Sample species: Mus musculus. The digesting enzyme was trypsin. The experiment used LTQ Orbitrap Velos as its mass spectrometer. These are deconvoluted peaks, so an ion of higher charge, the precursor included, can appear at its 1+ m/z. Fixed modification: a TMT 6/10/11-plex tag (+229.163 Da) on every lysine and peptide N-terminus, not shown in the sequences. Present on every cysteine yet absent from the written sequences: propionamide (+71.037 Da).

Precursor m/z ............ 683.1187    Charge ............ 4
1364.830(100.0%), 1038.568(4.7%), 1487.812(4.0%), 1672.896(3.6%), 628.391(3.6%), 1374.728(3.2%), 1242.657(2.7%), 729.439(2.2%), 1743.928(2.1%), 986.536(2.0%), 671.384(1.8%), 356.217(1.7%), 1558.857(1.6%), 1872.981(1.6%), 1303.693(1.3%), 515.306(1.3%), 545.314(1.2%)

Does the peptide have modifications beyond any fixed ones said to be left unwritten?
No, nothing to report.

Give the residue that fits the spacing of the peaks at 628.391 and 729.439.
The spacing of 101.048 matches threonine (T), whose residue mass is 101.048.

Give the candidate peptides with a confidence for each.
1. VGELTQEANALAAGHPAQAPAINTR: 0.99

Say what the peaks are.
671.384: y6, 1038.568: y10, 1303.693: y13, 1374.728: y14, 1487.812: y15, 1558.857: y16, 1672.896: y17, 1743.928: y18, 1872.981: y19, 515.306: b3, 628.391: b4, 729.439: b5, 986.536: b7, 1242.657: b10

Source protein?
Spectrin beta chain (Sptbn2, Q68FG2), residues 1015 to 1039.

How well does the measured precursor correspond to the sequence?
From the calculated m/z, 683.1188, an error of -0.1 ppm follows.

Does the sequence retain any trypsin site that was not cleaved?
None present.